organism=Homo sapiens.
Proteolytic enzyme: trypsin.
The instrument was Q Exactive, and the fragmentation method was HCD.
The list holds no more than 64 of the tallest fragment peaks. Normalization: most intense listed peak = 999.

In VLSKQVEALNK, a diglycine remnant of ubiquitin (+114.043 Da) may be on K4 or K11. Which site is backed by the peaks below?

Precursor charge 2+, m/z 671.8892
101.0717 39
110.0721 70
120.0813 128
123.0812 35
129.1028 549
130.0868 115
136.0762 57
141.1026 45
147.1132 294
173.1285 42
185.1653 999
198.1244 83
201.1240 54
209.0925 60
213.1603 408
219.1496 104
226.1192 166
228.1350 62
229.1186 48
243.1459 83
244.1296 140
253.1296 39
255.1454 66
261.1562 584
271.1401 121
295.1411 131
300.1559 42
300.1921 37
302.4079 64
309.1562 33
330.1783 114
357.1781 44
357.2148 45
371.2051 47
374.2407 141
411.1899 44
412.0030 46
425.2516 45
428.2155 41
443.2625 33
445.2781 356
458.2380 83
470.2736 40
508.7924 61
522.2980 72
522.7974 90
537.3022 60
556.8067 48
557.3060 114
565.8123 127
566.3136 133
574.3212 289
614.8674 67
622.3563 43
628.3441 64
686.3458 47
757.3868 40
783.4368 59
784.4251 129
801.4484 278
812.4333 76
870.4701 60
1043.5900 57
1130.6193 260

Localization to K4 is in line with y1 at 147.1132, y4 at 445.2781 and y5 at 574.3212; localization to K11 is not. The answer is K4, corresponding to VLSK(gg)QVEALNK.

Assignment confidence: 99%
Interpreted peaks: 101.0717: Q immonium, 129.1028: y1-H2O, 130.0868: y1-NH3, 147.1132: y1, 173.1285: int(LS-CO), 185.1653: a2, 201.1240: int(LS), 213.1603: b2, 228.1350: int(QV), 229.1186: int(VE), 243.1459: y2-H2O, 244.1296: y2-NH3, 261.1562: y2, 300.1559: int(VEA), 300.1921: b3, 330.1783: int(SK(gg)), 357.1781: int(QVE), 357.2148: y3-NH3, 371.2051: int(K(gg)Q), 374.2407: y3, 425.2516: int(LSK(gg)-H2O), 428.2155: int(QVEA), 443.2625: int(LSK(gg)), 445.2781: y4, 458.2380: int(SK(gg)Q), 470.2736: int(K(gg)QV), 522.2980: y8 2+, 522.7974: y8 2+ isotope, 556.8067: y9-H2O 2+, 557.3060: int(SK(gg)QV), 565.8123: y9 2+, 566.3136: y9 2+ isotope, 574.3212: y5, 622.3563: y10 2+, 783.4368: y7-H2O, 784.4251: y7-NH3, 801.4484: y7, 1043.5900: y8, 1130.6193: y9